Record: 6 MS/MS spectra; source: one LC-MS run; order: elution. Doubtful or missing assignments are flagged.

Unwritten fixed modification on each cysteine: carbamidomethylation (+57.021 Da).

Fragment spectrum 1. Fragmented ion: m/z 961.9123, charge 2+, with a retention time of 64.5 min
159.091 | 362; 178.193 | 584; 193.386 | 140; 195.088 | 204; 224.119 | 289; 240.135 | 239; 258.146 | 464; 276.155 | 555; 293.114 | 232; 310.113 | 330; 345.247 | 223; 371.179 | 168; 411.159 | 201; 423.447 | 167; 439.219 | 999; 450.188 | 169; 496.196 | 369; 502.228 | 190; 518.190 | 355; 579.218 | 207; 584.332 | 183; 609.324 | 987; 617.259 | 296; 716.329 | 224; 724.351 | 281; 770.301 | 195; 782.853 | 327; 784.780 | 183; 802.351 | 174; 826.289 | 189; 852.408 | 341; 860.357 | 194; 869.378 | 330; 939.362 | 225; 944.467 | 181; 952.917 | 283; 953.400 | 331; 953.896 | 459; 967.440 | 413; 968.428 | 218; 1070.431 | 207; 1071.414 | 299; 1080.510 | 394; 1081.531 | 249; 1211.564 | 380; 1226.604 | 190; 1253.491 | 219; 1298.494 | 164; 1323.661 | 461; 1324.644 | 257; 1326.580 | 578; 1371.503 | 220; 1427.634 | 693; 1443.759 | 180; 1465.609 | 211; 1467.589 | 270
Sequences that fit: {"WN[+0.9840]GHTDMIDQDGLYEK": "fairly high, 95%"}
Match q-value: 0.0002
Measured neutral mass: 1921.810 Da
Order not fixed by the main ion series: W1-G3, E15-K16
Peaks accounted for: Imm-W at 159.09; int GH at 195.09; y2-H2O at 258.15; y2 at 276.16; int YE at 293.11; int N[+0.9840]GH at 310.11; int N[+0.9840]GHT at 411.16; y3 at 439.22; b4 at 496.20; y5 at 609.32; y6 at 724.35; y13++ at 782.85; y14-H2O++ at 802.35; b7-NH3 at 826.29; y7 at 852.41; y15-NH3++ at 860.36; b8-NH3 at 939.36; parent-H2O++ at 952.92; parent-NH3++ at 953.40; parent-NH3++ M+1 at 953.90; y8 at 967.44; b9 at 1071.41; y9 at 1080.51; y10 at 1211.56; y11 at 1326.58; b12 at 1371.50; y12 at 1427.63; b13-NH3 at 1467.59

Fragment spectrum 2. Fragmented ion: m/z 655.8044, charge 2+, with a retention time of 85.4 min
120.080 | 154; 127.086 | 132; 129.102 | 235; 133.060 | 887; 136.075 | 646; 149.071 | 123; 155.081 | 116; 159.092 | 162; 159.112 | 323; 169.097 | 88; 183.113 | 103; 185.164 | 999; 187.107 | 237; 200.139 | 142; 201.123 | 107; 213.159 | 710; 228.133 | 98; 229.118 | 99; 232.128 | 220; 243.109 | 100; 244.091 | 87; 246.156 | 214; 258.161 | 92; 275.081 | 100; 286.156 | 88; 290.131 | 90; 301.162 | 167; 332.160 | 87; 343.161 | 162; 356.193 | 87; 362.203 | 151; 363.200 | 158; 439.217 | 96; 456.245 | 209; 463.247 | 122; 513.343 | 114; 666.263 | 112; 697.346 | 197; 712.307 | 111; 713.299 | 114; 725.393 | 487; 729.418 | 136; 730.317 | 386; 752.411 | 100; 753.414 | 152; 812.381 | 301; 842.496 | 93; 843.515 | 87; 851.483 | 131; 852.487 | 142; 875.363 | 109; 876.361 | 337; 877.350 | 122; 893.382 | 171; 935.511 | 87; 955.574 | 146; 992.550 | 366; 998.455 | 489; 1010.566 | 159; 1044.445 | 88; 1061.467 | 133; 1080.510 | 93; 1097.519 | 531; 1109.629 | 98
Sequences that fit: {"QVDLCNYVSVN": "high, 99%"}
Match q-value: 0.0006
Measured neutral mass: 1309.594 Da
Order not fixed by the main ion series: Q1-V2, C5-N6, V8-S9
Peaks accounted for: y1 at 133.06; Imm-Y at 136.08; a2 at 200.14; b2 at 228.13; y2 at 232.13; b3 at 343.16; b4-NH3 at 439.22; b4 at 456.25; b6-H2O at 712.31; b6-NH3 at 713.30; b6 at 730.32; b7-H2O at 875.36; b7-NH3 at 876.36; b7 at 893.38; b9-H2O at 1061.47

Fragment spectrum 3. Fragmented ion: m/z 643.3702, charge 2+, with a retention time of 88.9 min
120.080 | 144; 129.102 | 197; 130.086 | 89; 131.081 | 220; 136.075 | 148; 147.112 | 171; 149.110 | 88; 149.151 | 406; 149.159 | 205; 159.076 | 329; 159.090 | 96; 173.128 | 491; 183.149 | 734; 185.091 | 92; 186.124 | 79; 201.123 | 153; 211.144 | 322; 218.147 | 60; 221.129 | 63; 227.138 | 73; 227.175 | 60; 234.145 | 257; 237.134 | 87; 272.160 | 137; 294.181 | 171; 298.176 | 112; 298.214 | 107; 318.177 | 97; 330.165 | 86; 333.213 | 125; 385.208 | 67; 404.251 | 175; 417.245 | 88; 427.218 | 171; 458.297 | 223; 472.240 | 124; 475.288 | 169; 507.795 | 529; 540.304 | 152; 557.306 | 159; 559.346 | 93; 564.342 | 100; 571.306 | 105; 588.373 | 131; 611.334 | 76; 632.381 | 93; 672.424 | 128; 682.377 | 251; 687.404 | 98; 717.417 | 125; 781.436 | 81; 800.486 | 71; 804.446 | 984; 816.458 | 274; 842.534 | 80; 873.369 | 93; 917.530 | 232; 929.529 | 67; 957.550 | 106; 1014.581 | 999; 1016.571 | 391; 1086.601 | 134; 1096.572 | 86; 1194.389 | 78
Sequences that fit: {"SALPISEIAAVSK": "high, 99%"}
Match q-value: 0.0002
Measured neutral mass: 1284.726 Da
Order not fixed by the main ion series: S1-A2
Peaks accounted for: y1-H2O at 129.10; y1-NH3 at 130.09; a2 at 131.08; y1 at 147.11; b2 at 159.08; y2 at 234.15; b3 at 272.16; int PIS at 298.18; int ISE at 330.17; y3 at 333.21; int EIAA at 385.21; y4 at 404.25; int PISE at 427.22; y5 at 475.29; y10++ at 507.80; int PISEI at 540.30; y11++ at 564.34; y6 at 588.37; y7 at 717.42; y8 at 804.45; y9 at 917.53; y10 at 1014.58

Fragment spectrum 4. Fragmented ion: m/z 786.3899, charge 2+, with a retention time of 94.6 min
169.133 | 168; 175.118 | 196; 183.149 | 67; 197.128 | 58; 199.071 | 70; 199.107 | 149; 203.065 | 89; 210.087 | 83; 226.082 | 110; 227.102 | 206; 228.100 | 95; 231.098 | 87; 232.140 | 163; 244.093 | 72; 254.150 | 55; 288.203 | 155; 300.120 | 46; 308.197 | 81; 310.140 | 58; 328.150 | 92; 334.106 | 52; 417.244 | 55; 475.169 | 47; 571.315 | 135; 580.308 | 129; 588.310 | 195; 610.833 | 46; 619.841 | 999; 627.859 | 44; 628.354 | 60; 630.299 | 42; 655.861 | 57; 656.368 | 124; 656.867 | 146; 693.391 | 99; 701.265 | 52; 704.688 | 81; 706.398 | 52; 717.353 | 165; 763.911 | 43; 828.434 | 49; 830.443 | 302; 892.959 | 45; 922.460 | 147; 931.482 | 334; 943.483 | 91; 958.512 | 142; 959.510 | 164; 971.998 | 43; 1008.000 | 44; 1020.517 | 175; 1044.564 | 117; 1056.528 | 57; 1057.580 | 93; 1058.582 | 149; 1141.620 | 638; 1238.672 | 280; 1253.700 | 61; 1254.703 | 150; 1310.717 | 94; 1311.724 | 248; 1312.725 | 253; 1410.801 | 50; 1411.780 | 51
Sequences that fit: {"SDMPPLTLEGIQDR": "high, 99%"}
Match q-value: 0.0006
Measured neutral mass: 1570.765 Da
Order not fixed by the main ion series: S1-D2, G10-D13
Peaks accounted for: y1 at 175.12; b2 at 203.07; int QD at 244.09; int PPL at 308.20; b3 at 334.11; y10++ at 571.32; y5 at 588.31; y11-H2O++ at 610.83; y11++ at 619.84; y6 at 717.35; y7 at 830.44; y8 at 931.48; y9 at 1044.56; y10 at 1141.62; y11 at 1238.67

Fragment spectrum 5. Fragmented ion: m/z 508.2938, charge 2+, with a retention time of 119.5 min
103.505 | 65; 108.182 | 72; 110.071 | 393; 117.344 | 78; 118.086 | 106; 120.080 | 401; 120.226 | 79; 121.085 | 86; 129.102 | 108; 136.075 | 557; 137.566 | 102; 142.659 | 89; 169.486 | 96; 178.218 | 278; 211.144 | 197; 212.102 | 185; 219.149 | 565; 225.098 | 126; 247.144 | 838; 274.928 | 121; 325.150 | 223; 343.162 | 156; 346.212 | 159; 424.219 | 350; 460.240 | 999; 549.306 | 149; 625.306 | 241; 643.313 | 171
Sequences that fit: {"VFVPLPGSTV": "medium, 65%"}
Measured neutral mass: 1014.573 Da
Peaks accounted for: y1 at 118.09; Imm-F at 120.08; Imm-F M+1 at 121.09; int PL at 211.14; a2 at 219.15; b2 at 247.14; int PGST at 343.16; b3 at 346.21; y5 at 460.24

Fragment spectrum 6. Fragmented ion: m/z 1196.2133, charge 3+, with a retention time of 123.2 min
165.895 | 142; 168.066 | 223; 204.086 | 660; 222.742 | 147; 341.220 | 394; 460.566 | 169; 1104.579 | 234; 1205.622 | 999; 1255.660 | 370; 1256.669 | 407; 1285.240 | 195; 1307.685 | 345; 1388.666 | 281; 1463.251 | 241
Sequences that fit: {"FCMDGVQTALRSEDYEQAAAHTHRYLCLDK isolated at M+1": "low, 60%", "PSGKCFFQGDHGFDNKVNSMQTVFVGYGSTFK": "very low, 15%"}
More than one sequence is compatible with the scan.
Measured neutral mass: 3585.618 Da (M+1 peak)
Peaks accounted for, taking the likeliest candidate: y8 at 1104.58; y9 at 1205.62

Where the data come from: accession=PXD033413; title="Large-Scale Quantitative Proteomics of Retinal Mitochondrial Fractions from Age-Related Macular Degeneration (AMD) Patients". Source species: Homo sapiens. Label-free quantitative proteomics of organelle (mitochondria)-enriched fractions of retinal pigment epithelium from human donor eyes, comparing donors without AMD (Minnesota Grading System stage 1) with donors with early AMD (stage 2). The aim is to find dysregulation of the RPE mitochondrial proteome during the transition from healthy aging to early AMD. Recorded for this sample: material: retinal pigment epithelium, organelle-enriched fraction; clinical group: early AMD (Minnesota Grading System stage 2). Protease for the digest: trypsin. The measurements were made on Orbitrap Fusion Lumos.